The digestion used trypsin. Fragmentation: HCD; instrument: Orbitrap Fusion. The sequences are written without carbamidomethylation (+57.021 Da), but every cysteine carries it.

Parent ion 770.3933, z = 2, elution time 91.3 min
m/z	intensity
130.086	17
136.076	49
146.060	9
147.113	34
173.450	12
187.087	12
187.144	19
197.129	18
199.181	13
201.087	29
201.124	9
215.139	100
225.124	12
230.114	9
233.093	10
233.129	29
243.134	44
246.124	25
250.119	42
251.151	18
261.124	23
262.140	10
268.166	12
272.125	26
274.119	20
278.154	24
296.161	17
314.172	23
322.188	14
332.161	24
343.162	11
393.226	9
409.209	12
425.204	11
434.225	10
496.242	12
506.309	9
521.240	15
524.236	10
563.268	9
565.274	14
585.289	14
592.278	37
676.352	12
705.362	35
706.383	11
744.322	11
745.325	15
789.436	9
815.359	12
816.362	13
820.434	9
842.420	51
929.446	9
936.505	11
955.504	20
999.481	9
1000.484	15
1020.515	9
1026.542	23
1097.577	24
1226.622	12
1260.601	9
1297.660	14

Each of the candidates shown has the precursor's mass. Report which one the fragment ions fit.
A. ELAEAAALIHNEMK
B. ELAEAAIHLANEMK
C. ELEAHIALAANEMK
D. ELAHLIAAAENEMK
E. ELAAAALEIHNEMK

Which one? B, ELAEAAIHLANEMK.

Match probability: 0.99
Interpreted peaks: y1 at 147.113, y2 at 278.154, y4 at 521.240, y5 at 592.278, y6 at 705.362, y7 at 842.420, y8 at 955.504, y9 at 1026.542, y10 at 1097.577, y11 at 1226.622, y12 at 1297.660, b2 at 243.134, b3 at 314.172, b6 at 585.289, y1-NH3 at 130.086, y2-NH3 at 261.124, b2-H2O at 225.124, b3-H2O at 296.161, b4-H2O at 425.204, b5-H2O at 496.242, a2 at 215.139, int. AE at 201.087, int. IH at 251.151, int. AEA at 272.125, int. AIH at 322.188, int. AEAA at 343.162, int. AAIH at 393.226
Probably co-isolated: NYPYALAGYDFDK (2+), giving y2 at 262.140, y3 at 409.209, y4 at 524.236, y6 at 744.322, y7 at 815.359, y9 at 999.481